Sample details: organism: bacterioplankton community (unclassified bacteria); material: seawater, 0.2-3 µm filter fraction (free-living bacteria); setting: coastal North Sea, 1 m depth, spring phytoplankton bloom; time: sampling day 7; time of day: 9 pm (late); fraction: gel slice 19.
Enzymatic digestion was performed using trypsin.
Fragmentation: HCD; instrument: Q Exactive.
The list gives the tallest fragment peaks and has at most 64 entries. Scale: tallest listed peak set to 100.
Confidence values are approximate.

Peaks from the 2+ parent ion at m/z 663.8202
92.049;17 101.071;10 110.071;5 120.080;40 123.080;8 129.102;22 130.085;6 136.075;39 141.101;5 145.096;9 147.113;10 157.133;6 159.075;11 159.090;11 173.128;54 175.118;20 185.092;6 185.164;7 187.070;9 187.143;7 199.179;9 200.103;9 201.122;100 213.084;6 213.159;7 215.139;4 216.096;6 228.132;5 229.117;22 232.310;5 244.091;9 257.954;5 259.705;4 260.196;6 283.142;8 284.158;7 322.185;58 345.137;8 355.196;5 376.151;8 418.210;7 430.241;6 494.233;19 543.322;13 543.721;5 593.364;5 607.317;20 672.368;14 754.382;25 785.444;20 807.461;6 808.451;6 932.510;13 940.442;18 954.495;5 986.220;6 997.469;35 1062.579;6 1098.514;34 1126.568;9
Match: DITGGEFIGDFR [firm]
Mods: none | Formula: C59H87N15O20 | Matched intensity: 51% | Bonds covered: 8 of 11 | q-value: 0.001
Peak identities:
| m/z | ion |
|---|---|
| 201.122 | a2+ |
| 322.185 | y2+ |
| 120.080 | immonium F |
| 997.469 | y9+ |
| 1098.514 | y10+ |
| 754.382 | y6+ |
| 229.117 | b2+ |
| 607.317 | y5+ |
| 175.118 | y1+ |
| 494.233 | y4+ |
| 940.442 | y8+ |
| 159.075 | int TG |
| 244.091 | int GGE |
| 187.070 | int GE |
| 345.137 | int TGGE |
| 187.143 | int IT-CO |
| 216.096 | int TGG |
| 215.139 | int IT |